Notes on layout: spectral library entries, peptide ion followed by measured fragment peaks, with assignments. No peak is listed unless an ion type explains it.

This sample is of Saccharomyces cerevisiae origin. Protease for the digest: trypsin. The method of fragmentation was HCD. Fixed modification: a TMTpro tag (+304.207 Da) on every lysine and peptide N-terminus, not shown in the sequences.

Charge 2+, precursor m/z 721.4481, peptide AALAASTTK
447.288;100 = b2
702.446;92 = b5
560.372;88 = b3
451.320;75 = y1
740.446;68 = y4
882.521;68 = y6
376.251;63 = b1
811.487;34 = y5
Match probability: 0.99

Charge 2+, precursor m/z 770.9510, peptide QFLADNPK
548.373;100 = y2
433.273;61 = b1
879.488;54 = b5
993.531;52 = b6
662.415;35 = y3
580.341;33 = b2
451.320;30 = y1
693.425;27 = b3
764.462;27 = b4
305.214;19 = intact tag
848.479;19 = y5
1108.629;16 = y7
777.442;13 = y4
762.438;13 = precursor-17^2
552.346;13 = a2
405.278;12 = a1
965.536;10 = a6
961.564;7 = y6
665.428;5 = a3
761.946;5 = precursor-18^2
Match probability: 0.99

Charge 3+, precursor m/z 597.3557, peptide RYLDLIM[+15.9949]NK
576.022;100 = precursor-64^3
426.749;68 = b4^2
451.320;59 = y1
852.490;31 = b4
648.401;26 = y3-64
565.363;19 = y2
305.214;18 = intact tag
835.464;17 = b4-17
965.573;17 = b5
483.291;16 = b5^2
1078.658;15 = b6
874.568;14 = y5-64
948.546;12 = b5-17
539.833;12 = b6^2
1050.663;10 = a6
136.076;10 = imm. Y
712.399;8 = y3
1275.739;7 = b8-64
591.350;6 = precursor-18^3
761.483;6 = y4-64
938.566;5 = y5
695.368;5 = y3-17
613.350;4 = b7^2
1161.698;4 = b7-64
1061.632;4 = b6-17
Match probability: 0.98

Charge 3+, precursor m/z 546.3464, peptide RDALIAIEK
472.796;100 = b6^2
580.363;97 = y2
451.320;77 = y1
944.584;56 = b6
437.278;51 = b5^2
743.437;49 = b4-17
764.484;46 = y4
693.447;41 = y3
1186.709;38 = b8
593.859;35 = b8^2
288.675;35 = b2^2
529.338;33 = b7^2
1029.673;31 = a7
380.735;30 = b4^2
760.463;28 = b4
873.547;28 = b5
1057.667;27 = b7
630.353;27 = b3-17
916.589;25 = a6
845.552;24 = a5
324.193;21 = b3^2
305.214;19 = intact tag
1158.715;19 = y8-18
562.353;18 = y2-18
927.559;17 = b6-17
856.522;15 = b5-17
877.567;11 = y5
559.316;9 = b2-17
576.342;9 = b2
732.468;8 = a4
372.222;8 = b4-17^2
428.764;8 = b5-17^2
1061.695;5 = y7
Match probability: 0.99